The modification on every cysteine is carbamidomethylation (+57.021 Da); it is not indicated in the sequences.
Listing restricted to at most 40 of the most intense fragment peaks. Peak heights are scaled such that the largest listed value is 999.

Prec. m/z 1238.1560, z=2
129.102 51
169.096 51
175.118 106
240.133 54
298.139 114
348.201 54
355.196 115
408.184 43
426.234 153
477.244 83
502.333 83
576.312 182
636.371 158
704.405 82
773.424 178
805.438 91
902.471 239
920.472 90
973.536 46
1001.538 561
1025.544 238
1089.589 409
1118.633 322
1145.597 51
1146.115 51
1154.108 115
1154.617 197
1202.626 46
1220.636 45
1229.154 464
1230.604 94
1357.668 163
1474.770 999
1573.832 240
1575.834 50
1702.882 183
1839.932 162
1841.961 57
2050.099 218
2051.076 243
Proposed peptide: APEKPLHEVPSGN[+0.9840]SLLSSETILR, probability 99%
Calculated mass: 2474.3017 Da; Error: -1.7 ppm; Share of listed intensity explained: 85%; Backbone bonds with an ion: 12 of 22; Protein match: SH3 domain-containing kinase-binding protein 1 (SH3KBP1, Q96B97); Precursor neutral mass: 2474.297 Da; Stretches of unproven order: P5-L6, P10-N13, S14-L16, S17-E19, T20-L22
Labelled peaks:
* 1474.770 = y14
* 1001.538 = b9
* 1229.154 = precursor-H2O++
* 1089.589 = y20++
* 1118.633 = y10
* 1573.832 = y15
* 902.471 = b8
* 1025.544 = y19++
* 1154.617 = y21++ isotope
* 1702.882 = y16
* 576.312 = int(PLHEV)
* 773.424 = b7
* 1357.668 = b13
* 1839.932 = y17
* 636.371 = b6
* 426.234 = b4
* 355.196 = int(PEK)
* 1154.108 = y21++
* 298.139 = b3
* 175.118 = y1
* 805.438 = y7
* 920.472 = y17++
* 502.333 = y4
* 477.244 = int(PLHE)
* 348.201 = int(PLH)
* 1145.597 = y21-NH3++
* 169.096 = b2
* 1202.626 = y22++

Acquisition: The analysed material came from Homo sapiens. Proteins were proteolysed with trypsin. Fragmented by HCD.